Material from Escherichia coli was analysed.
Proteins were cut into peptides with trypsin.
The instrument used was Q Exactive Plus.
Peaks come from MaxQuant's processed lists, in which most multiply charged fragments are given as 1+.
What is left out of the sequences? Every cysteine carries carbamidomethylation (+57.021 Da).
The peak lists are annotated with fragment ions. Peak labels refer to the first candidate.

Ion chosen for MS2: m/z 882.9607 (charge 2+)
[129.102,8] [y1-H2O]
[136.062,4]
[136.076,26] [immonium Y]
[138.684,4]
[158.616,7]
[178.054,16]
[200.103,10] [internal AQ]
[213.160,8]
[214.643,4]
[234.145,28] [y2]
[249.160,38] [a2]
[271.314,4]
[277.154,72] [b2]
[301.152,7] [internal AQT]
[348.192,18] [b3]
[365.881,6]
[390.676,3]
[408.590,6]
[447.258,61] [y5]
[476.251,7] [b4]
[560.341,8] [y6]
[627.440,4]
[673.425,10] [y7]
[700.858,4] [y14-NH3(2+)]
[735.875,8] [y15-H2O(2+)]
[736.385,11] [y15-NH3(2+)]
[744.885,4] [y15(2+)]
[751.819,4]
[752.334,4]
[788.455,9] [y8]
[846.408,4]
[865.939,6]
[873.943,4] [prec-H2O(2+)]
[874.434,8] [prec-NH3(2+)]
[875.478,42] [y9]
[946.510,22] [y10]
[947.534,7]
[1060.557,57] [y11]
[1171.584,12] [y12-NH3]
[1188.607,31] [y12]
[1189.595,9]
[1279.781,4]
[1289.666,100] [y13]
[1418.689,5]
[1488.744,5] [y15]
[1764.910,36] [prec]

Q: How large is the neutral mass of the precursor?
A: First m/z − 1.00728, then × 2: 1763.907 Da.

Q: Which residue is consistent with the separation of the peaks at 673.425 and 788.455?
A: With a residue mass of 115.027, aspartate (D) matches the gap of 115.030.

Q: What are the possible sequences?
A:
- YLAQTQNASDLIGGVSK - 0.99

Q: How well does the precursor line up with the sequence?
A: The calculated m/z comes out at 882.9600, for an error of +0.8 ppm.

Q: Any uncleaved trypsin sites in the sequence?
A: There are none.

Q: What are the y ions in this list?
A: y2, y5, y6, y7, y8, y9, y10, y11, y12, y13 and y15.

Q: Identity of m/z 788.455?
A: The m/z 788.455 peak is y8, meaning the last 8 residues (DLIGGVSK), charge 1+.